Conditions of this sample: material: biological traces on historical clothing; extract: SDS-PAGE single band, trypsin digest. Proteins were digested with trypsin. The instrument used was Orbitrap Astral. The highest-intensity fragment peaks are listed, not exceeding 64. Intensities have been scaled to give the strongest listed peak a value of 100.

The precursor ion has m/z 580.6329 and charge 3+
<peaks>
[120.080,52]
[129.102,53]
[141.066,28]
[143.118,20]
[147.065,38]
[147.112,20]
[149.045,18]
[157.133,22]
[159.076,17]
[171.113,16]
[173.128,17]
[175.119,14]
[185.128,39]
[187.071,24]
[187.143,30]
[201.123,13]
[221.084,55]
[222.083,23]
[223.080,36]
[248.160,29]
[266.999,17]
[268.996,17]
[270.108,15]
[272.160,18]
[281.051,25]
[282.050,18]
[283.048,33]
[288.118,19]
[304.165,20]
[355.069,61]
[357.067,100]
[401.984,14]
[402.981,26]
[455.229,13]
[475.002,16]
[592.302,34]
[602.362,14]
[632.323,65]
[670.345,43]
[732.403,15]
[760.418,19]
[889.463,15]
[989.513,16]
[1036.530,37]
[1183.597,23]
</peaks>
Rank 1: ADTLGVFFEKPGTETK
Est. probability: 99%
Monoisotopic mass: 1738.8778 Da
Precursor error: -0.5 ppm
Bond coverage: 10 of 15
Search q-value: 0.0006
Observed mass: 1738.877 Da
Order not fixed by the main ion series: A1-D2, G5-V6, P11-E14
Fragment ions: 120.080 (Imm-F), 129.102 (y1-H2O), 147.112 (y1), 159.076 (a2), 187.071 (b2), 248.160 (y2), 270.108 (b3-H2O), 272.160 (int TLG), 288.118 (b3), 304.165 (int GVF), 592.302 (y10^2), 632.323 (y6), 670.345 (y12^2), 760.418 (y7), 889.463 (y8), 1036.530 (y9), 1183.597 (y10)